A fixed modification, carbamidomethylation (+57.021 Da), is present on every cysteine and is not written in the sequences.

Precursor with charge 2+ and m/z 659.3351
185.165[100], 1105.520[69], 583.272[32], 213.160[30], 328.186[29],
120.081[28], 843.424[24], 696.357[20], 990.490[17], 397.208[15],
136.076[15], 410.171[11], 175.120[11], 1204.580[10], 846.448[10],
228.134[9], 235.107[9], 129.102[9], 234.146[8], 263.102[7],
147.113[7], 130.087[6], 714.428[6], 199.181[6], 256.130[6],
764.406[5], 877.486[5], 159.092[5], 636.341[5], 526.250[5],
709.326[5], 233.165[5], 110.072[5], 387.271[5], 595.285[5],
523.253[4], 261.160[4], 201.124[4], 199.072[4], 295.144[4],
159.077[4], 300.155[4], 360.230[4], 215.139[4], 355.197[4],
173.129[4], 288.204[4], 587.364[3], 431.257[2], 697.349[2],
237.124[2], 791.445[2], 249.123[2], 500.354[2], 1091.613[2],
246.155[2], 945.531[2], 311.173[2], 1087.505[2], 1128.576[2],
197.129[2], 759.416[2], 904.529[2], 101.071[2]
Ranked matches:
1) LVDFFLGEYSK: 99%
Modifications: none
Molecular formula: C64H92N12O18
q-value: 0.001
Observed mass: 1316.656 Da
Residues the ladder does not order: none
Assigned peaks:
120.081: immonium F
129.102: y1-H2O
130.087: y1-NH3
136.076: immonium Y
147.113: y1
185.165: a2
213.160: b2
233.165: internal FL-CO
234.146: y2
235.107: internal DF-CO
261.160: internal FL
263.102: internal DF
295.144: internal FF
300.155: internal LGE
328.186: b3
397.208: y3
410.171: internal DFF
523.253: internal DFFL
526.250: y4
583.272: y5
696.357: y6
843.424: y7
990.490: y8
1087.505: y9-H2O
1105.520: y9
1204.580: y10

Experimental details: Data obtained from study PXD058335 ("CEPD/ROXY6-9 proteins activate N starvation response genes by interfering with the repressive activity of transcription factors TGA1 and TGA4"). The sample derives from Arabidopsis thaliana. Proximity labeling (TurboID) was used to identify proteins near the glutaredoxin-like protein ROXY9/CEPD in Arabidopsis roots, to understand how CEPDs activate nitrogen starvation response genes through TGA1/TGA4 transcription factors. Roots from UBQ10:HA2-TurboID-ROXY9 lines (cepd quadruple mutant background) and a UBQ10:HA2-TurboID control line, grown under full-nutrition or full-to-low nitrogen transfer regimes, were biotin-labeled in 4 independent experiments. Conditions of this sample: strain: Col-0; material: root; treatment: biotin 150 µM, 1 h; extract: streptavidin pull-down of biotinylated proteins. Enzyme used for proteolysis: trypsin. Acquired on Q Exactive HF. Processing: isotope clusters collapsed and converted to charge 1; other peaks left as measured.